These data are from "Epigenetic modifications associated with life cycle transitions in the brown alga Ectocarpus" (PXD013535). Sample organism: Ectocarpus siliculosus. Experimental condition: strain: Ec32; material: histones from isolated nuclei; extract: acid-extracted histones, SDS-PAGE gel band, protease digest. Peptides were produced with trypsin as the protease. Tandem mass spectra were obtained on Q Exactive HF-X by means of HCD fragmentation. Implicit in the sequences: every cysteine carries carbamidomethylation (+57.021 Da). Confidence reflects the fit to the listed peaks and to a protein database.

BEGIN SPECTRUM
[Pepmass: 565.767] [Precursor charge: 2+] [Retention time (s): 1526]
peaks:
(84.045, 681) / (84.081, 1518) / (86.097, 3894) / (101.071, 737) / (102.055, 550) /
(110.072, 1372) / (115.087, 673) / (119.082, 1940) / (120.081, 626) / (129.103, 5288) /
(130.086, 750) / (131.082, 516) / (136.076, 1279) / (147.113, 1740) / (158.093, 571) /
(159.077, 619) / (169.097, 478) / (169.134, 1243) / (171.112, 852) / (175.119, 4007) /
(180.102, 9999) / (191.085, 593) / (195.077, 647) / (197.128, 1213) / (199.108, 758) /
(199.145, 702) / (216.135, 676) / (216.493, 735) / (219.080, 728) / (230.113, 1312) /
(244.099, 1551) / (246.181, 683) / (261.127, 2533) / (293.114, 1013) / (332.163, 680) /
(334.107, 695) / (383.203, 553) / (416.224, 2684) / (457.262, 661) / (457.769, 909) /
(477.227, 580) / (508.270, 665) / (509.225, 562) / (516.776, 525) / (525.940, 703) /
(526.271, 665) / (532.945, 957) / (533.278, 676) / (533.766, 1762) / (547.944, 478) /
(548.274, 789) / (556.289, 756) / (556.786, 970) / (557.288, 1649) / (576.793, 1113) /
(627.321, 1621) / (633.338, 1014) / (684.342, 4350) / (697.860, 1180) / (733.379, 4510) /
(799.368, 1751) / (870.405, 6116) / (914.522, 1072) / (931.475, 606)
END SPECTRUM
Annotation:
175.119  y1
416.224  y4
627.321  y6
684.342  y7
799.368  y8
870.405  y9
509.225  y10(2+)
261.127  b2
332.163  b3
158.093  y1-NH3
477.227  y10-CH4SO(2+)
197.128  b2-CH4SO
533.766  prec-CH4SO(2+)
334.107  internal-M[+15.9949]AD
86.097  imm(L/I)
ID: LM[+15.9949]ADGPNPGSR
Estimated confidence: 99%
Modified residues: oxidation on M2; Formula: C45H75N15O17S; Calculated mass: 1129.5186 Da; Intensity explained: 35%; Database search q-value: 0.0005; Species: Ectocarpus siliculosus; Precursor neutral mass: 1129.519 Da; Order not fixed by the main ion series: P6-N7, P8-S10